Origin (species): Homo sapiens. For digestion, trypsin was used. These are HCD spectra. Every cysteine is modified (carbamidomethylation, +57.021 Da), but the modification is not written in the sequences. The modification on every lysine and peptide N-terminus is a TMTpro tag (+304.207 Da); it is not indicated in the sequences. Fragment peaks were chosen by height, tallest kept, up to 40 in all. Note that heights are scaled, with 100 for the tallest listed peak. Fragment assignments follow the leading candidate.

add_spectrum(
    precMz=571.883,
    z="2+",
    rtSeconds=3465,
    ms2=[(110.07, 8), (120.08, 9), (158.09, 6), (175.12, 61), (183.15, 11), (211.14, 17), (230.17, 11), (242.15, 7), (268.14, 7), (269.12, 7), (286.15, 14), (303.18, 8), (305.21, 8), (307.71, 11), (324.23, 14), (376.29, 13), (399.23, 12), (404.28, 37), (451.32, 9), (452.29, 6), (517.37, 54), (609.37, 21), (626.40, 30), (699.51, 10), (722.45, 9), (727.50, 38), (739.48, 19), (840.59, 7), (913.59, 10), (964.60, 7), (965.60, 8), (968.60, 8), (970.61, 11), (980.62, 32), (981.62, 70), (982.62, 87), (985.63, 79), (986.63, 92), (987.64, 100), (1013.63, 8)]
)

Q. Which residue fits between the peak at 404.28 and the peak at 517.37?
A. The step is 113.09; leucine or isoleucine (L/I) has residue mass 113.08 and matches it.

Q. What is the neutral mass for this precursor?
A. 1141.751 Da; that is (m/z − 1.00728) times 2.

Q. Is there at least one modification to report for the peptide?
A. The answer is no.

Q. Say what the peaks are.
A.
175.12	y1 +R
303.18	y2 +Q
626.40	y5 +PII
739.48	y6 +L
404.28	b1 +V
517.37	b2 +L
727.50	b4 +PI
840.59	b5 +I
158.09	y1-NH3
286.15	y2-NH3
399.23	y3-NH3
609.37	y5-NH3
722.45	y6-NH3
376.29	a1
699.51	a4
324.23	LPI internal
452.29	PIIQ internal
305.21	cleaved tag

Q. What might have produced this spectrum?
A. {"VLPIIQR": 0.99}